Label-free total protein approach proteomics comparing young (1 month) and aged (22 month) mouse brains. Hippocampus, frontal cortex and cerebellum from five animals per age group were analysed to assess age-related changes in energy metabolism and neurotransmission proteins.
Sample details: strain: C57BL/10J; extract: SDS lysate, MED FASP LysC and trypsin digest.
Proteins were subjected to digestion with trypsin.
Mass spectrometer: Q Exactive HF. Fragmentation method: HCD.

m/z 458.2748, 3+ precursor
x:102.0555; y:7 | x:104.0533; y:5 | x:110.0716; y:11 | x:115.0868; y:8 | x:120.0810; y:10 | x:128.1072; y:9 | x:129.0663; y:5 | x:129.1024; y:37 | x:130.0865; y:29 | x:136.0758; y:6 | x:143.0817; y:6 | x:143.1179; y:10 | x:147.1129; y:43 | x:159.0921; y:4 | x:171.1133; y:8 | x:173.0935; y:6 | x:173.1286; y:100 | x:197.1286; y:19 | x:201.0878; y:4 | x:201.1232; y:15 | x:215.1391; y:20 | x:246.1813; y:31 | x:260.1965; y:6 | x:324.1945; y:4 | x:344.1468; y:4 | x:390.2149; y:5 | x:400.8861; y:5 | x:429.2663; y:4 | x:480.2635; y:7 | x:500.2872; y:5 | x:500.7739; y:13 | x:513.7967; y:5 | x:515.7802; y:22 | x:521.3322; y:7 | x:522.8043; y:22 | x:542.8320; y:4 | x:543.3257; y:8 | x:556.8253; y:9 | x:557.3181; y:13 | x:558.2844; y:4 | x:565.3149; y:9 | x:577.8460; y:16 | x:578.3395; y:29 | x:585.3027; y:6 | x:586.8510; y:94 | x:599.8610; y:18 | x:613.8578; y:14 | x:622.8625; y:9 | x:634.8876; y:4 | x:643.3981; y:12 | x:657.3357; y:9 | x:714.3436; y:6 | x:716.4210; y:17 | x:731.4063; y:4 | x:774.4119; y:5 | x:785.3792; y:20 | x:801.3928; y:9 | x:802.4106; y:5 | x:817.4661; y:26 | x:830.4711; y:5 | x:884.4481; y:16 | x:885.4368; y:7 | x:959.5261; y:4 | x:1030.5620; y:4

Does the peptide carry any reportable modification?
No modifications to list.

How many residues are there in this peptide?
Number of residues: 11.

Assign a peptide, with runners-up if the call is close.
SIMRLQDRLLK, probability 0.99

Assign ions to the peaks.
104.0533 → imm(M)
129.1024 → y1-H2O
130.0865 → y1-NH3
147.1129 → y1
173.1286 → a2
201.1232 → b2
260.1965 → y2
429.2663 → y10(3+)
500.7739 → b8(2+)
521.3322 → y8(2+)
557.3181 → b9(2+)
577.8460 → y9-H2O(2+)
578.3395 → y9-NH3(2+)
586.8510 → y9(2+)
613.8578 → b10(2+)
634.8876 → y10-NH3(2+)
643.3981 → y10(2+)